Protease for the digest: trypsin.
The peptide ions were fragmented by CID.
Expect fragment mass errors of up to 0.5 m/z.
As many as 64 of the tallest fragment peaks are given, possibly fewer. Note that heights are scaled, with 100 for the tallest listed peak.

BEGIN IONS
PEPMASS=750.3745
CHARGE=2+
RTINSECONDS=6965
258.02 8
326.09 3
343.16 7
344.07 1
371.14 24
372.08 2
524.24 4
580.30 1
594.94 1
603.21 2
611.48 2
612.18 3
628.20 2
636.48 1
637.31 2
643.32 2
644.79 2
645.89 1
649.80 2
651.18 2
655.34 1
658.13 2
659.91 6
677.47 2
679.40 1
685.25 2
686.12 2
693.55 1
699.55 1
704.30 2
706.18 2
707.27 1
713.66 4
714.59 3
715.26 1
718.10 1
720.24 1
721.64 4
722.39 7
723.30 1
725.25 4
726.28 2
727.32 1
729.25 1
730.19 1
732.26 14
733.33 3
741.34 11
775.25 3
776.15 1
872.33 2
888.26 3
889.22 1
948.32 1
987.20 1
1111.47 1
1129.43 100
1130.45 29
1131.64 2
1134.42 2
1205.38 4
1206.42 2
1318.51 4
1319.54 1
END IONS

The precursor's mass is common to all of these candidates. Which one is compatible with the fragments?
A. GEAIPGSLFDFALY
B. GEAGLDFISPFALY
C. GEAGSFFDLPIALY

A - GEAIPGSLFDFALY. Count of matched b and y ions: 13 for A, 5 for B and 4 for C.

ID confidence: 0.99
Assignments: 258.02 = b3, 343.16 = a4, 371.14 = b4, 372.08 = b4 13C, 612.18 = b7, 725.25 = b8, 726.28 = b8 13C, 741.34 = precursor-H2O 2+, 775.25 = y6, 776.15 = y6 13C, 872.33 = b9, 888.26 = y7, 889.22 = y7 13C, 1129.43 = y10, 1130.45 = y10 13C, 1134.42 = b11, 1205.38 = b12, 1206.42 = b12 13C, 1318.51 = b13, 1319.54 = b13 13C